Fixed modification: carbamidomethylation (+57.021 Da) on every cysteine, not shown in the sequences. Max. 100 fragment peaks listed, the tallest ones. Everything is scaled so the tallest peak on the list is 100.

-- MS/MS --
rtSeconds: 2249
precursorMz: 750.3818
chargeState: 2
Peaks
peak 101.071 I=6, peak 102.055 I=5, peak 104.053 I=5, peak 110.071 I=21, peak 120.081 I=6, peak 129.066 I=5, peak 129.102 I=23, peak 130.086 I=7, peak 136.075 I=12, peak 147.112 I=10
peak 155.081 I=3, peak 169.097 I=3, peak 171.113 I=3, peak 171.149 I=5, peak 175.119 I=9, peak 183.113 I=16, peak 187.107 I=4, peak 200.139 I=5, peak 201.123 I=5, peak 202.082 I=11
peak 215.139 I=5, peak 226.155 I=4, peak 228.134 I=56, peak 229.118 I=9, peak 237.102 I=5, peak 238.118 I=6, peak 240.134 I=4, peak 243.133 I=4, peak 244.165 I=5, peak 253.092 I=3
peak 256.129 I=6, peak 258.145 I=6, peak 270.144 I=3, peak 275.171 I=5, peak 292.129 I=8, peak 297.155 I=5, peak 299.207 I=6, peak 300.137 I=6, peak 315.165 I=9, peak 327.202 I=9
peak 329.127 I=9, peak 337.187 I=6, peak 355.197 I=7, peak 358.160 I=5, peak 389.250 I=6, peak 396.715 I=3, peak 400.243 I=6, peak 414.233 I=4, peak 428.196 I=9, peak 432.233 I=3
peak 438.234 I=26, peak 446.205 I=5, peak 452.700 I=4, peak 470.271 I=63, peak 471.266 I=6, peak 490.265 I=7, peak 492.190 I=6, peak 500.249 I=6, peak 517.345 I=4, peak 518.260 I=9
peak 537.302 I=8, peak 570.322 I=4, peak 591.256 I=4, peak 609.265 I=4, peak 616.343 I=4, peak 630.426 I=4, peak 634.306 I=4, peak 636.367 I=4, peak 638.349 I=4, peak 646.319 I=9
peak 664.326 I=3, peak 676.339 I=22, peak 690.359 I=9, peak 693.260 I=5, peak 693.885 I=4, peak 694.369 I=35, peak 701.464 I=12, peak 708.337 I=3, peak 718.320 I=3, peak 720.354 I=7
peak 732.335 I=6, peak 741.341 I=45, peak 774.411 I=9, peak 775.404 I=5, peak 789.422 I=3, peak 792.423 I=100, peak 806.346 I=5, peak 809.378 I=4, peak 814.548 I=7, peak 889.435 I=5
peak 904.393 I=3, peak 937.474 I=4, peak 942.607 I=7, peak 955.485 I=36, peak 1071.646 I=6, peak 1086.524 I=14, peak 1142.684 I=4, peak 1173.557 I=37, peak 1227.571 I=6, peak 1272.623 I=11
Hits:
1) GAVVSMYPGTVYQK | 99%
Modified residues: none
Chemical formula: C68H106N16O20S
Calculated monoisotopic mass: 1498.7490 Da
Matched intensity: 46%
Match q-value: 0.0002
Taxon: Homo sapiens
Observed mass: 1498.749 Da
Residues whose order the peaks leave open: G1-A2, P8-G9
Ions assigned: 147.112 = y1; 275.171 = y2; 438.234 = y3; 537.302 = y4; 638.349 = y5; 792.423 = y7; 396.715 = y7^2; 955.485 = y8; 1086.524 = y9; 1173.557 = y10; 1272.623 = y11; 129.066 = b2; 228.134 = b3; 327.202 = b4; 414.233 = b5; 708.337 = b7; 129.102 = y1-18; 130.086 = y1-17; 258.145 = y2-17; 774.411 = y7-18; 775.404 = y7-17; 937.474 = y8-18; 101.071 = a2; 200.139 = a3; 299.207 = a4; 238.118 = internal PGT-18; 256.129 = internal PGT; 355.197 = internal PGTV; 518.260 = internal PGTVY; 646.319 = internal PGTVYQ; 104.053 = imm M; 136.075 = imm Y

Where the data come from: The biological source of the sample is Homo sapiens. Sample conditions: material: right atrium biopsy; clinical group: mitral valve regurgitation; fraction: 11. Protease: trypsin. Instrument: Q Exactive (fragmentation by HCD).